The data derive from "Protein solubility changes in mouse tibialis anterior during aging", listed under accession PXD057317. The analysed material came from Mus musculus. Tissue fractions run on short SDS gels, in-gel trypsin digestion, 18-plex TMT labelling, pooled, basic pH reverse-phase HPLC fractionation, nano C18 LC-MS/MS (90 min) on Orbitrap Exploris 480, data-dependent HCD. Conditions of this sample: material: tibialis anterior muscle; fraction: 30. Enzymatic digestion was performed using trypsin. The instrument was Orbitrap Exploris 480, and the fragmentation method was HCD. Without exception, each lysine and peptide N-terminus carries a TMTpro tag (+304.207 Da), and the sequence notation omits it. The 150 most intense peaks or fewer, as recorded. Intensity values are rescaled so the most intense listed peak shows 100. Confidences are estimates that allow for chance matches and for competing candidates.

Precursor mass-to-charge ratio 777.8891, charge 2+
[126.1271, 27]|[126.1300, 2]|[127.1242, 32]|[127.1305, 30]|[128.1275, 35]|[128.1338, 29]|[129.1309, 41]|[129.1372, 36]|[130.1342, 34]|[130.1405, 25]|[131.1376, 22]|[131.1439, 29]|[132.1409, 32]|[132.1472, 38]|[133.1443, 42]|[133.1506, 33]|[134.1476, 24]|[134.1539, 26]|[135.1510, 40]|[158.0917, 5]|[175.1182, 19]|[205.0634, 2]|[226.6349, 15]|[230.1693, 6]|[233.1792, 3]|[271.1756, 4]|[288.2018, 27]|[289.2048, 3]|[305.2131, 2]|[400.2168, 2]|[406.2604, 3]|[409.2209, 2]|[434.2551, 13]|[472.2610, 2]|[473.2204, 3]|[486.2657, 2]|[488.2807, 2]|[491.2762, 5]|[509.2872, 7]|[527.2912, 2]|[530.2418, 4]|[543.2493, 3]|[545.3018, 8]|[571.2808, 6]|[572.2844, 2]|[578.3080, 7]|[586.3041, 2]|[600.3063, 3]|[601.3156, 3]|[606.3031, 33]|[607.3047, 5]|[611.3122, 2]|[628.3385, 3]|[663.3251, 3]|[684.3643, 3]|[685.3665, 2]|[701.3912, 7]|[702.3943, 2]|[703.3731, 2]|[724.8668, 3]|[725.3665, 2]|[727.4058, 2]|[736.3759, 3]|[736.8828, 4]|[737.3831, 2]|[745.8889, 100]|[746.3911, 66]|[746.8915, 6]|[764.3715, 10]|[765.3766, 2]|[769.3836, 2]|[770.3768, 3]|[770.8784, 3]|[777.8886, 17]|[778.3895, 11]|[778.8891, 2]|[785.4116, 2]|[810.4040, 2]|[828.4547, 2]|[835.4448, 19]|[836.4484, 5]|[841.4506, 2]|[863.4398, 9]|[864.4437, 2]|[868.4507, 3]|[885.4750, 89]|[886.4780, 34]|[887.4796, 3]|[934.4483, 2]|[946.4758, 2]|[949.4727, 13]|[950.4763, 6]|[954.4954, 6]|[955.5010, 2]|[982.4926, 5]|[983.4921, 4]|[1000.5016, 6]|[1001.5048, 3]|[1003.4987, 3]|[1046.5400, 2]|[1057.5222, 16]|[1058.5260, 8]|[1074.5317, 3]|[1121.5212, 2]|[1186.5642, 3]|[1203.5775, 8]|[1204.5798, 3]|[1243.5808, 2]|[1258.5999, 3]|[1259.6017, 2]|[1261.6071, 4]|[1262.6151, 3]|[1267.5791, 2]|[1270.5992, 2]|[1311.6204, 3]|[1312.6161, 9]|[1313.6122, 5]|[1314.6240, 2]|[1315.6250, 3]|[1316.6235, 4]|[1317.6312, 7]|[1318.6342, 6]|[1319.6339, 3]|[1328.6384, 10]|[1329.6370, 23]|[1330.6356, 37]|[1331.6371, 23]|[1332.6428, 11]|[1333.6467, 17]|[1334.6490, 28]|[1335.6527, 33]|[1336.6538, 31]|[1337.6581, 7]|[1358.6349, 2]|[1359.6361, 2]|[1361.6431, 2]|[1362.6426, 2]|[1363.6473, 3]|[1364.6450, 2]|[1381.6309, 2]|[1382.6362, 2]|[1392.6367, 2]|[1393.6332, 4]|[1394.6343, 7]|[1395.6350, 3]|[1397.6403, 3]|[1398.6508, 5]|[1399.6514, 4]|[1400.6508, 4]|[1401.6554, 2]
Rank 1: EQQTEM[Oxidation]EAIR
Certainty: 55%
Marked peaks: 126.13 [reporter ion] | 126.13 [reporter ion] | 127.12 [reporter ion] | 127.13 [reporter ion] | 128.13 [reporter ion] | 128.13 [reporter ion] | 129.13 [reporter ion] | 129.14 [reporter ion] | 130.13 [reporter ion] | 130.14 [reporter ion] | 131.14 [reporter ion] | 131.14 [reporter ion] | 132.14 [reporter ion] | 132.15 [reporter ion] | 133.14 [reporter ion] | 133.15 [reporter ion] | 134.15 [reporter ion] | 134.15 [reporter ion] | 135.15 [reporter ion] | 158.09 [y1-NH3+] | 175.12 [y1+] | 271.18 [y2-NH3+] | 288.20 [y2+] | 289.20 [y2+ isotope] | 305.21 [whole tag] | 406.26 [a1+] | 434.26 [b1+] | 488.28 [y4+] | 745.89 [parent-CH4SO++] | 746.39 [parent-CH4SO++ isotope] | 746.89 [parent-CH4SO++ 2nd isotope] | 777.89 [parent++] | 778.39 [parent++ isotope] | 778.89 [parent++ 2nd isotope] | 1003.50 [b6-CH4SO+] | 1057.52 [y9-CH4SO+] | 1058.53 [y9-CH4SO+ isotope] | 1121.52 [y9+] | 1203.58 [b8-CH4SO+] | 1204.58 [b8-CH4SO+ isotope] | 1267.58 [b8+]